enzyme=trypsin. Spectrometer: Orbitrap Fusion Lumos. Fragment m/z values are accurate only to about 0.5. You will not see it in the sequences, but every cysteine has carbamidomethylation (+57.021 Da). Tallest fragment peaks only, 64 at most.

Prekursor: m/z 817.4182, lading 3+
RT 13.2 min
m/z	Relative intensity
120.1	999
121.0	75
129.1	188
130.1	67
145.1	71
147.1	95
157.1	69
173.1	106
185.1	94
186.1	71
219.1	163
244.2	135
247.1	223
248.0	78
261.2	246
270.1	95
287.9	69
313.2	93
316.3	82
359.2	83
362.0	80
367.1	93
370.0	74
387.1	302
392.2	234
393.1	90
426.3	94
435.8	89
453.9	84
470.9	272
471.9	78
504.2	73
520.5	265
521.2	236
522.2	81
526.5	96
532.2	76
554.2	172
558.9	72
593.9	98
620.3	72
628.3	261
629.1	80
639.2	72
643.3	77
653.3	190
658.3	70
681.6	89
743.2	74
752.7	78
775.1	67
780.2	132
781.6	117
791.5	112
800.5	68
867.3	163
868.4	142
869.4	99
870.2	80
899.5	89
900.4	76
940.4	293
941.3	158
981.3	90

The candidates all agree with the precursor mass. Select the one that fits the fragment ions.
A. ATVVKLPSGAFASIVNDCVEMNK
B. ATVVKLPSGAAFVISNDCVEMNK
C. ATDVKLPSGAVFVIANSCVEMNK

C; ATDVKLPSGAVFVIANSCVEMNK. Matching b and y ions: 7 for A, 7 for B and 20 for C.

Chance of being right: 0.99
Peak annotations: 147.1 is y1; 261.2 is y2; 392.2 is y3; 620.3 is y5; 780.2 is y6; 867.3 is y7; 981.3 is y8; 791.5 is y14 2+; 173.1 is b2; 287.9 is b3; 387.1 is b4; 628.3 is b6; 940.4 is b10; 470.9 is b10 2+; 520.5 is b11 2+; 593.9 is b12 2+; 643.3 is b13 2+; 504.2 is y4-NH3; 270.1 is b3-H2O; 145.1 is a2; 120.1 is imm(F); 941.3 is b10 isotope